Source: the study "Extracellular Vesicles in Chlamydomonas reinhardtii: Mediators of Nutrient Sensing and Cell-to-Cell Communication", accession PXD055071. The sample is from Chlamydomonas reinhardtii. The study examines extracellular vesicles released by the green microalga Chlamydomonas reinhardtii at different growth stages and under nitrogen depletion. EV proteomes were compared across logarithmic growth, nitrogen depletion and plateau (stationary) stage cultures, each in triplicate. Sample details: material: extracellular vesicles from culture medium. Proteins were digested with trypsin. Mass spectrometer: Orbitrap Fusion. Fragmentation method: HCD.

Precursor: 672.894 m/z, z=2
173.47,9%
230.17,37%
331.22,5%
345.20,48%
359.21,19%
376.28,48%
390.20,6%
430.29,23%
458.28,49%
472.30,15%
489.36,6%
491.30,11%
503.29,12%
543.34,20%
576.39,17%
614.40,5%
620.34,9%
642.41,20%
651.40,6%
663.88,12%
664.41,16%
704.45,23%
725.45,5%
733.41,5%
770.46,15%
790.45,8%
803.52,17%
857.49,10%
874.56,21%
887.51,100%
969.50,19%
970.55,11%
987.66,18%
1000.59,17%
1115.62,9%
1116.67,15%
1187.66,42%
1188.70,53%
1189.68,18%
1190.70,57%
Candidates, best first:
#1 (+229.16)-DIPGLEDK(+229.16), probability 0.99
Molecular formula: C54[13C]8H103N11[15N]2O19; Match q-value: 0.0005; Protein match: Carboxypeptidase (CHLRE_17g734900v5, A0A2K3CRC1); Position in protein: 491-498; Neutral mass: 1343.773 Da; Order not shown by the fragments: G4-L5
Fragment matches:
887.51,y6
458.28,b2
376.28,y1
345.20,b1
230.17,cleaved tag
430.29,a2
969.50,b7
1000.59,y7
491.30,y2
620.34,y3
790.45,y5
725.45,b5
Probably co-isolated: (+229.16)-ELAVQSLK(+229.16), 2+, precursor 673.43. Ions: b2 472.30, y2 489.36, b3 543.34, y3 576.39, b4 642.41, y4 704.45, b5 770.46, y5 803.52, y6 874.56